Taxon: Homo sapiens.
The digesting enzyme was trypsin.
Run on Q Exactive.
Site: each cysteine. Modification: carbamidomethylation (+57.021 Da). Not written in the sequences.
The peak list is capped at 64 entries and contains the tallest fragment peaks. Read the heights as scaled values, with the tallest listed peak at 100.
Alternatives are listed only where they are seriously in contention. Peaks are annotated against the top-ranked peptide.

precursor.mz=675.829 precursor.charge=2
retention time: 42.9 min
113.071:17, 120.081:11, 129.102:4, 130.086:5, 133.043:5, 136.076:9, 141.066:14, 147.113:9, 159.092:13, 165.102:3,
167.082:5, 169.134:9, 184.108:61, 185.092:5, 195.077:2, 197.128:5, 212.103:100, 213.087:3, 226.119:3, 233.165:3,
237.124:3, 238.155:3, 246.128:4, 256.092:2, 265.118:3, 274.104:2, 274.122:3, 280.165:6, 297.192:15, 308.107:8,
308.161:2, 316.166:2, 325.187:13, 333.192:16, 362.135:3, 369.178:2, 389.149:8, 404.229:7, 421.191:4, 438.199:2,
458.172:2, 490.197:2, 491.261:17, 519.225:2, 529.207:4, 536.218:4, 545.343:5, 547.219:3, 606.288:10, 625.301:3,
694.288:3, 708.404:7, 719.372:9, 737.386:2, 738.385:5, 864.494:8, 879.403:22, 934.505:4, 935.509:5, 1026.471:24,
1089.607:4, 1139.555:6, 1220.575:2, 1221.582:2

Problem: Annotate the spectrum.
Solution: 113.071 [a_1], 120.081 [immonium F], 129.102 [y_1-H2O], 130.086 [y_1-NH3], 133.043 [immonium C(cam)], 141.066 [b_1], 147.113 [y_1], 159.092 [immonium W], 184.108 [a_2], 195.077 [b_2-NH3], 212.103 [b_2], 246.128 [internal CL-CO], 256.092 [internal DSA-H2O], 274.104 [internal DSA], 274.122 [internal CL], 297.192 [a_3], 308.107 [internal FC], 308.161 [b_3-NH3], 316.166 [y_2-NH3], 325.187 [b_3], 333.192 [y_2], 389.149 [internal CLD], 404.229 [y_3], 421.191 [internal LFC], 491.261 [y_4], 536.218 [internal FCLD], 606.288 [y_5], 719.372 [y_6], 879.403 [y_7], 1026.471 [y_8], 1139.555 [y_9]

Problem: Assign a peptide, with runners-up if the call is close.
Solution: (+26)-NALFCLDSAWK (good, 85%)

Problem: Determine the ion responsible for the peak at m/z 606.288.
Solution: The peak at m/z 606.288 comes from y_5, that is, the last 5 residues (DSAWK), charge 1+.

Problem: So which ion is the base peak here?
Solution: Ion: b_2. m/z: 212.103. Corresponds to the first 2 residues (NA), charge 1+.